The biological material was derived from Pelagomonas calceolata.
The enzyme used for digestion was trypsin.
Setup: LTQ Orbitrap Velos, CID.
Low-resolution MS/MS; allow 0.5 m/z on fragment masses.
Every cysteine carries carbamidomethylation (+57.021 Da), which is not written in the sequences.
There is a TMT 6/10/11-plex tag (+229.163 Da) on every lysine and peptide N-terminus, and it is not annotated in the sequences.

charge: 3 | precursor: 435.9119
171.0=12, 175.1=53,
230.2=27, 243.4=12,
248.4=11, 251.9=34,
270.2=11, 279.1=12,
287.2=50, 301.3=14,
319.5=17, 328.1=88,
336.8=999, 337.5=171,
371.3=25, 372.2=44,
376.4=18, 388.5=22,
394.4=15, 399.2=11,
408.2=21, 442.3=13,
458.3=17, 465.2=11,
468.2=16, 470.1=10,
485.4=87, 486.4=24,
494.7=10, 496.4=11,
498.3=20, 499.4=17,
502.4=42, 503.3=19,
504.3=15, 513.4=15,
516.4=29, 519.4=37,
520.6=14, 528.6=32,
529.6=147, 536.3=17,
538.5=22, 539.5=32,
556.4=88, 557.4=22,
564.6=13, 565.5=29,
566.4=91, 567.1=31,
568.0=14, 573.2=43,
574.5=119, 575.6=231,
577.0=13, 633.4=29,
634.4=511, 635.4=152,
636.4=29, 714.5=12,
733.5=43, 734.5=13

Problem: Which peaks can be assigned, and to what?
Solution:
175.1	y1
388.5	y3
502.4	y4
287.2	y5^2+
336.8	y6^2+
372.2	b2
519.4	b3
634.4	b4
733.5	b5
566.4	b9^2+
371.3	y3-NH3
485.4	y4-NH3
556.4	y5-NH3
486.4	y4-NH3 13C
520.6	b3 13C
635.4	b4 13C
734.5	b5 13C

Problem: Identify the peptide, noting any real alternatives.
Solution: AAFDVANGRR (99%)

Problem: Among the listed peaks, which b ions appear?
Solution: b2, b3, b4, b5 and b9.